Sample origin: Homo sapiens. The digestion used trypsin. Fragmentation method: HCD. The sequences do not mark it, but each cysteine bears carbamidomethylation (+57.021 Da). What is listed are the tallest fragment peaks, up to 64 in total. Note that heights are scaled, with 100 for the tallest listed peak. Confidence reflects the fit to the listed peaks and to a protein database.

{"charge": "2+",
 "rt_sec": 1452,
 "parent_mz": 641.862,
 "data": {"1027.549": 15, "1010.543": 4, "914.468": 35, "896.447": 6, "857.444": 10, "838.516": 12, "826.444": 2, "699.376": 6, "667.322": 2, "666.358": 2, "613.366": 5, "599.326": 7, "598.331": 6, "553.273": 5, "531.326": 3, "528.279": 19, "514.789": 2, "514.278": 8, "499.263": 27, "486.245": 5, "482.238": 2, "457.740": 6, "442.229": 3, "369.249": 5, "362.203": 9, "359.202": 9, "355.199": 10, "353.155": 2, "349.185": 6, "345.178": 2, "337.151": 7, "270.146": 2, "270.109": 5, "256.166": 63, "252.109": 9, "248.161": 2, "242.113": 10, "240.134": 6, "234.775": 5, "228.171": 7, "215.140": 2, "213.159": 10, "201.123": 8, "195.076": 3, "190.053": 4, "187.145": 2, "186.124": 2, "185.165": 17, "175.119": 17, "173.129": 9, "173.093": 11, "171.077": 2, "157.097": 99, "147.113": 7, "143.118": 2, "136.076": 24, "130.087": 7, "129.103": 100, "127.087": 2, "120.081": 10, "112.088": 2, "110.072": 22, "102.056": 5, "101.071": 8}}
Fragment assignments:
110.072	immonium H
129.103	a1
130.087	y1-NH3
147.113	y1
157.097	b1
173.129	int TV-CO
185.165	int VL-CO
201.123	int TV
213.159	int VL
228.171	a2
248.161	y2
252.109	int HN
256.166	b2
345.178	y3-NH3
353.155	int HNT
362.203	y3
369.249	b3
457.740	y9++
482.238	y4-NH3
499.263	y4
514.278	y10++
598.331	y5
699.376	y6
857.444	y8
896.447	y9-H2O
914.468	y9
1027.549	y10
Shortlist:
1) (+43.01)-IVLGGTTVHNTK: near certain, 99%
Formula: C55H95N17O18
Calculated mass: 1281.7041 Da
Protein match: Vacuolar protein sorting-associated protein 45 (VPS45, Q9NRW7)
Location: 530-541
Organism: Homo sapiens
Order taken from the database: G5-T6